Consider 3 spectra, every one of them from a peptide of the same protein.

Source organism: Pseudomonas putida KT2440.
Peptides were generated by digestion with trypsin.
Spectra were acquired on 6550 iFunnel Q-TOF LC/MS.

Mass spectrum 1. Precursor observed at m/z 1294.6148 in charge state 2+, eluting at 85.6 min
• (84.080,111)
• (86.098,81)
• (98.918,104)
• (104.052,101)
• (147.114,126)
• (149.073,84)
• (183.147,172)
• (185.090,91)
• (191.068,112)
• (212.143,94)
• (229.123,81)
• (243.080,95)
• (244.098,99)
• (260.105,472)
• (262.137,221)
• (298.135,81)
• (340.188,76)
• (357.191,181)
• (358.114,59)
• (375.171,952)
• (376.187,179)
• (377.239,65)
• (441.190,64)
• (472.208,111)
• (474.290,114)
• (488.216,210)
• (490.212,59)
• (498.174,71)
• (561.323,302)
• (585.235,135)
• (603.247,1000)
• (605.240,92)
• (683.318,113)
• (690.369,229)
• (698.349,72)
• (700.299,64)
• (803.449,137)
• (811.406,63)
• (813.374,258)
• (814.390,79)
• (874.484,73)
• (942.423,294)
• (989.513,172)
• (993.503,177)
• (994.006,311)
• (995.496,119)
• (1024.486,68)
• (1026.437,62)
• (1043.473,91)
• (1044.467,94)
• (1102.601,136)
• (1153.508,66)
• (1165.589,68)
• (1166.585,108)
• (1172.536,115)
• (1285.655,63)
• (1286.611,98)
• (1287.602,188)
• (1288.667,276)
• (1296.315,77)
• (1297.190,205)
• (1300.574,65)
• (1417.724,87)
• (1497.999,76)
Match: MQDLDPIETQEWLDALESVLDK - near certain
Annotated peaks:
m/z 84.080: K-NH3 immonium
m/z 86.098: L/I immonium
m/z 104.052: M immonium
m/z 147.114: y1
m/z 243.080: b2-NH3
m/z 260.105: b2
m/z 262.137: y2
m/z 340.188: int. PIE
m/z 474.290: y4
m/z 488.216: b4
m/z 561.323: y5
m/z 585.235: b5-H2O
m/z 603.247: b5
m/z 690.369: y6
m/z 700.299: b6
m/z 803.449: y7
m/z 813.374: b7
m/z 874.484: y8
m/z 942.423: b8
m/z 989.513: y9
m/z 993.503: y17^2
m/z 994.006: y17^2 iso1
m/z 1026.437: b9-NH3
m/z 1043.473: b9
m/z 1044.467: b9 iso1
m/z 1102.601: y10
m/z 1153.508: b10-H2O
m/z 1288.667: y11
m/z 1300.574: b11
m/z 1417.724: y12

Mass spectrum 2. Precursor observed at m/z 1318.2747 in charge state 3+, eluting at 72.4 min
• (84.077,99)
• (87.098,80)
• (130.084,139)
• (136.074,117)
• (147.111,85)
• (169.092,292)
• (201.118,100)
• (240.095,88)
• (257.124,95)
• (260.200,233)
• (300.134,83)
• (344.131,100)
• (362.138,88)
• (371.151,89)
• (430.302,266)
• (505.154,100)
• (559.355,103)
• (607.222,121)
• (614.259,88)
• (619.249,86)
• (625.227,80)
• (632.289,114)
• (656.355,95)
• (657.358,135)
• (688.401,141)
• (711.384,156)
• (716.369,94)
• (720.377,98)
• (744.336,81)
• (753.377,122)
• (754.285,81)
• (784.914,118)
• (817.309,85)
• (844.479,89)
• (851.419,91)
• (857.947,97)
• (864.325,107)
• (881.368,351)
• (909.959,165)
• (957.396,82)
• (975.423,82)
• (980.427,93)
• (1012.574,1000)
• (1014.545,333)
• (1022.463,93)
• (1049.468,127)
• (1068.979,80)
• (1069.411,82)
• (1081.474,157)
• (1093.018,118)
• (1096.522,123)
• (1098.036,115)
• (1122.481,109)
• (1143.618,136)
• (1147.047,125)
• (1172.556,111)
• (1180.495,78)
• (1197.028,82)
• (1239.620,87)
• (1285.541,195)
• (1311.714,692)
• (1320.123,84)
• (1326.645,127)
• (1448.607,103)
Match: MTEEQQDIFYYITVMNESYQQPAMPAGVEEGIIK - near certain
Annotated peaks:
m/z 130.084: y1-NH3
m/z 136.074: Y immonium
m/z 147.111: y1
m/z 257.124: int. QQ
m/z 260.200: y2
m/z 344.131: b3-H2O
m/z 362.138: b3
m/z 430.302: y4
m/z 559.355: y5
m/z 619.249: b5
m/z 656.355: y13^2
m/z 688.401: y6
m/z 711.384: y14-H2O^2
m/z 720.377: y14^2
m/z 844.479: y8
m/z 957.396: b8-H2O
m/z 975.423: b8
m/z 1012.574: y10
m/z 1096.522: y20^2
m/z 1122.481: b9
m/z 1143.618: y11
m/z 1285.541: b10
m/z 1311.714: y13
m/z 1448.607: b11

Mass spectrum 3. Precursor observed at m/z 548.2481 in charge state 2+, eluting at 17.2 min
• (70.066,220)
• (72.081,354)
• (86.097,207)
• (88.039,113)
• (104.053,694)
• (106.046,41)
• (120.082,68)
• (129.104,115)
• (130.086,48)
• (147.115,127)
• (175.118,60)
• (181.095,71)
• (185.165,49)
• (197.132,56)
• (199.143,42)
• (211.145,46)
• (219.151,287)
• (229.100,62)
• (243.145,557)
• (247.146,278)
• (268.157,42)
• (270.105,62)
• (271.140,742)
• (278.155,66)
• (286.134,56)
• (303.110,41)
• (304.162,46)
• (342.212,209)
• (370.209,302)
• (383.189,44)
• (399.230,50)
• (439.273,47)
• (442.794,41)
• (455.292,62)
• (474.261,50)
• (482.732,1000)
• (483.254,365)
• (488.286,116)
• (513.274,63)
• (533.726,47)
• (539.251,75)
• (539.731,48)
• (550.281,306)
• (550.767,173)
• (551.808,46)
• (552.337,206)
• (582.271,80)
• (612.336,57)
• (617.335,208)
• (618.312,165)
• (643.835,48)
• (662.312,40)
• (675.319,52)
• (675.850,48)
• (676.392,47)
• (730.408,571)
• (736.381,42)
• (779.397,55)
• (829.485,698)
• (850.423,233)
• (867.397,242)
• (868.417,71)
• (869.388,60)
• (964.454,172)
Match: MPGDLFMER - very likely
Annotated peaks:
m/z 70.066: P immonium
m/z 86.097: L/I immonium
m/z 88.039: D immonium
m/z 104.053: M immonium
m/z 120.082: F immonium
m/z 175.118: y1
m/z 229.100: b2
m/z 304.162: y2
m/z 383.189: int. PGDL
m/z 482.732: y8^2
m/z 539.251: p-H2O^2
m/z 539.731: p-NH3^2
m/z 582.271: y4
m/z 867.397: y7
m/z 964.454: y8

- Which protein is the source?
  Pyruvate dehydrogenase E1 component (aceE, Q88QZ5).

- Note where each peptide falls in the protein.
  MQDLDPIETQEWLDALESVLDK (1-22), MPGDLFMER (66-74), MTEEQQDIFYYITVMNESYQQPAMPAGVEEGIIK (670-703).

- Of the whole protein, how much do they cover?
  7% (65 of 881 residues).